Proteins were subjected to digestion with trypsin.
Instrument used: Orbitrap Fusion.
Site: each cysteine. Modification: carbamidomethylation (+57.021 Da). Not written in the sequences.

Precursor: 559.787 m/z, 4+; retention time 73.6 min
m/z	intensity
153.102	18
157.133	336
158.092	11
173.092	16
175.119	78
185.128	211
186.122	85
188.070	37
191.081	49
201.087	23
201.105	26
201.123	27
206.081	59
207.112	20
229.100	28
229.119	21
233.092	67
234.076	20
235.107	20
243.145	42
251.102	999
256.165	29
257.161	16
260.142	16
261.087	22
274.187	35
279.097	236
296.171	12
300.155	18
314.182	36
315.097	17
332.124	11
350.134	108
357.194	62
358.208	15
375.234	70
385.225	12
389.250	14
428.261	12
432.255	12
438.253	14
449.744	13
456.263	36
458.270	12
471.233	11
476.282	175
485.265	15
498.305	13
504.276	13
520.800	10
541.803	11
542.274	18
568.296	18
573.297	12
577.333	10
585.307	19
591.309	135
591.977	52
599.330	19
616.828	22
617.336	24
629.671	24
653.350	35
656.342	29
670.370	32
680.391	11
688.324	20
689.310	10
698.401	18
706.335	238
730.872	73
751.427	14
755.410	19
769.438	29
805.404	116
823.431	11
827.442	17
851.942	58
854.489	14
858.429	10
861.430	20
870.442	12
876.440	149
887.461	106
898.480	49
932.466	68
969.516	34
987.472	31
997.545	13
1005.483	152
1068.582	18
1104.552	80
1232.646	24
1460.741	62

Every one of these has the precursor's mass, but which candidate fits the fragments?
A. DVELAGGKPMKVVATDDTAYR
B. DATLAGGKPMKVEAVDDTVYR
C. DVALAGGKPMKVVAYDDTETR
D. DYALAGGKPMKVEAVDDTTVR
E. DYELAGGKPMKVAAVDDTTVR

Final answer: D, DYALAGGKPMKVEAVDDTTVR. Matching the b and y ions to the spectrum gives 1 for A, 1 for B, 2 for C, 22 for D and 11 for E.

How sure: 99%
Peak annotations:
a2+: 251.102
internal-AL-CO: 157.133
y6+: 706.335
b2+: 279.097
internal-AL: 185.128
y4+: 476.282
y9+: 1005.483
y8+: 876.440
y5+: 591.309
y7+: 805.404
b3+: 350.134
y17++: 887.461
internal-GK: 186.122
y10+: 1104.552
y1+: 175.119
y13++: 730.872
y3+: 375.234
y13+: 1460.741
internal-KPM: 357.194
y16++: 851.942
y17+++: 591.977
internal-GGK: 243.145
internal-AGGK: 314.182
internal-PMKV: 456.263
y19+++: 653.350
y2+: 274.187
internal-PMKVEA: 656.342
internal-ALA: 256.165
internal-PM: 229.100
internal-TV: 201.123
internal-PM-CO: 201.105
y18+++: 629.671
y11+: 1232.646
internal-EA: 201.087
b2-H2O+: 261.087
y11++: 616.828
internal-VE: 229.119
internal-YA: 235.107
internal-YA-CO: 207.112
y6-H2O+: 688.324
internal-PMKVE: 585.307
internal-VEA: 300.155
y16+++: 568.296
internal-EA-CO: 173.092
y2-NH3+: 257.161
internal-MK: 260.142
y3-NH3+: 358.208
y5-H2O+: 573.297
y4-H2O+: 458.270
b3-H2O+: 332.124
y1-NH3+: 158.092
y8-H2O+: 858.429
y6-NH3+: 689.310